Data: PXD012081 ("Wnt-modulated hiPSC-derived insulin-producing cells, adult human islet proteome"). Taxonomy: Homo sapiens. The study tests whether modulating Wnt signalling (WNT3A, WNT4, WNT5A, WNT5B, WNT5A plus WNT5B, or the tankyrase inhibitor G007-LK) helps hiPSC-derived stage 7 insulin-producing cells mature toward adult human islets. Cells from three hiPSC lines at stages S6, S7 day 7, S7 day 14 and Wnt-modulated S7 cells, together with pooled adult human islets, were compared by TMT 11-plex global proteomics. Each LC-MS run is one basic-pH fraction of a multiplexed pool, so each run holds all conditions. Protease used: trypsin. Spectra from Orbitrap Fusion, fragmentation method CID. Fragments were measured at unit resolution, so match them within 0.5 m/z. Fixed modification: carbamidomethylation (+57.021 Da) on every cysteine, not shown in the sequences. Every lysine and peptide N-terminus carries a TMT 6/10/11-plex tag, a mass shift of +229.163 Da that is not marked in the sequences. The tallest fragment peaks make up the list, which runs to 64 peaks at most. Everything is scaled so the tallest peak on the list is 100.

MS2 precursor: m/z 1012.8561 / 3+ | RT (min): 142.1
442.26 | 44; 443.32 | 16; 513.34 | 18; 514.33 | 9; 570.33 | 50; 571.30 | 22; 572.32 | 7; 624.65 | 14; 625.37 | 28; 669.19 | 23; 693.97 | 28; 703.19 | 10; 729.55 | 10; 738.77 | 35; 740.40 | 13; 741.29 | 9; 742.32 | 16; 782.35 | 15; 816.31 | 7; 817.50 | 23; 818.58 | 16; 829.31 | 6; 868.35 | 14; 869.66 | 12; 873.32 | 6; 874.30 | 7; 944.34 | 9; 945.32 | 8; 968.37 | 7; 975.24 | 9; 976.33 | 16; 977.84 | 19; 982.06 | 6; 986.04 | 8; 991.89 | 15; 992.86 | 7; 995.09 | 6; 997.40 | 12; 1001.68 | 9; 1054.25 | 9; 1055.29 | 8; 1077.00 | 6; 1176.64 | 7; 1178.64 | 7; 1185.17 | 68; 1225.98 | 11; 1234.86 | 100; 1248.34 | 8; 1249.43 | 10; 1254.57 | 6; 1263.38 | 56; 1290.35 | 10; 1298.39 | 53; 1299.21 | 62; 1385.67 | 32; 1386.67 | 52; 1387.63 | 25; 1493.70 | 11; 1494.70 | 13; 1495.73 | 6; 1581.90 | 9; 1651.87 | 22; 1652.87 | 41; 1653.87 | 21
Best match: ALGEAASFSNASSASAPAYSVQAVGAPGLR (confidence 90%)
Mods: only the fixed ones | Chemical formula: C129[13C]4H211N36[15N]O44 | Calculated mass: 3035.5515 Da | Precursor mass error: -1.7 ppm | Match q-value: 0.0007 | Organism: Homo sapiens | Observed mass: 3035.546 Da | Order not fixed by the main ion series: A1-A6, S9-A14, S15-A16, P17-Y19, S20-V21, P27-R30
What each peak is: 442.26 = y4+, 513.34 = y5+, 570.33 = y6+, 571.30 = y6+ iso1, 669.19 = y7+, 740.40 = y8+, 742.32 = b6+, 817.50 = b16-H2O++, 829.31 = b7+, 868.35 = y9+, 976.33 = b8+, 991.89 = b19++, 1298.39 = b26++, 1385.67 = y14+, 1493.70 = b14+, 1651.87 = b16+